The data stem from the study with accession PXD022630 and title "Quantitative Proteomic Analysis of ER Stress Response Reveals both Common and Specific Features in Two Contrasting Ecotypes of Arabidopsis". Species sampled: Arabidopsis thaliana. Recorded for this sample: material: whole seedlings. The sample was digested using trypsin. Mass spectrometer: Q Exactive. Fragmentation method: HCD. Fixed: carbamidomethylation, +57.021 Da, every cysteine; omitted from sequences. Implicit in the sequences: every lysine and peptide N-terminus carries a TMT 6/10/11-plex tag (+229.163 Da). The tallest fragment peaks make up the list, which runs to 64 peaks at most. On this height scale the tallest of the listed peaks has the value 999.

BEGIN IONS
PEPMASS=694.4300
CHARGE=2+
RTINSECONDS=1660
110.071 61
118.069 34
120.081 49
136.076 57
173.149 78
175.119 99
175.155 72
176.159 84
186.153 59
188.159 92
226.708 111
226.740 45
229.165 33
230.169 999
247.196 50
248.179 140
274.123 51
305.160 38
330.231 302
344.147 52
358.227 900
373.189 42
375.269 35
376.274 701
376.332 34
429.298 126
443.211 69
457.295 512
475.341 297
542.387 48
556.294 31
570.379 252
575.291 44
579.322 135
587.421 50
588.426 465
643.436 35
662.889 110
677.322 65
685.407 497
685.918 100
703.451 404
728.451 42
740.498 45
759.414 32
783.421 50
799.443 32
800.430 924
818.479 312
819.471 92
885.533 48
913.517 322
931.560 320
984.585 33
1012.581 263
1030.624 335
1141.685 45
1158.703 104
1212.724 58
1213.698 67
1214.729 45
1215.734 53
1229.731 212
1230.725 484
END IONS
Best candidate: QVIDDIVK - firm
Formula: C57[13C]8H112N12[15N]2O18 | Precursor mass error: -2.4 ppm | Matched intensity: 73% | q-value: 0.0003 | Taxon: Arabidopsis thaliana | Precursor neutral mass: 1386.845 Da | Stretches of unproven order: none
Annotation:
ion	m/z
whole tag	230.169
b_5	800.430
b_1	358.227
y_1	376.274
b_2	457.295
b_4	685.407
y_3	588.426
y_4	703.451
y_7	1030.624
b_6	913.517
y_6	931.560
y_5	818.479
a_1	330.231
y_2	475.341
b_7	1012.581
b_3	570.379
a_2	429.298
precursor-NH3^2+	685.918
y_5 isotope	819.471
int(VIDD)	443.211
int(IDD)	344.147
a_3	542.387
a_7	984.585